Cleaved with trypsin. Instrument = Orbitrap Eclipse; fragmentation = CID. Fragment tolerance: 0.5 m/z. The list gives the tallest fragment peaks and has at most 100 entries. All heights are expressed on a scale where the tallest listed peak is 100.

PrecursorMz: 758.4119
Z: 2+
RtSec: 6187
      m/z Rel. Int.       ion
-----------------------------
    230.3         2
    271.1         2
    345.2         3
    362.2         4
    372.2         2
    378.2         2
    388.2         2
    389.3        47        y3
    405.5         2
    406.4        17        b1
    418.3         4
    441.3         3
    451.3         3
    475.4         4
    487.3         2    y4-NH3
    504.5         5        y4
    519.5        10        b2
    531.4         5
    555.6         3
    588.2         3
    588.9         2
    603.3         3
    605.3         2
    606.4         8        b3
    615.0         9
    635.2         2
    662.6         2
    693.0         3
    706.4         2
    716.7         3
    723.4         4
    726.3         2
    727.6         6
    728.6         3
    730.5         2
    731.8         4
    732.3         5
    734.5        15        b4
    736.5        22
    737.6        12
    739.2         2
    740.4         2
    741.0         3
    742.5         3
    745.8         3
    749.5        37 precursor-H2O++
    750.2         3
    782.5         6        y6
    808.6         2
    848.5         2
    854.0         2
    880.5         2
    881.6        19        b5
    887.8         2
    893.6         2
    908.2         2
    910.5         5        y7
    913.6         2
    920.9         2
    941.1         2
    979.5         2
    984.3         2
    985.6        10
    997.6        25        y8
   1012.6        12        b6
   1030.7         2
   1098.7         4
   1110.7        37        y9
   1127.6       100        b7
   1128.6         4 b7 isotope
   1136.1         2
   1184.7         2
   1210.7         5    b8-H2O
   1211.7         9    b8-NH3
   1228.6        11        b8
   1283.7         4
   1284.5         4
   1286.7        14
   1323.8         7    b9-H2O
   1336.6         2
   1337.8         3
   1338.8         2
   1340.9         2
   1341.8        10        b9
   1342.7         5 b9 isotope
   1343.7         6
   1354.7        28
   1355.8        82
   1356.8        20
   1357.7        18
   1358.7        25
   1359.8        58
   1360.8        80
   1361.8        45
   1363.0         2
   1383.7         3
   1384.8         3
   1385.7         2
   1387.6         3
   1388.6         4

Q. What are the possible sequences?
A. [TMTpro]-TLSQFMDTLR (confidence 99%)

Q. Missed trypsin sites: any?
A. Zero missed sites.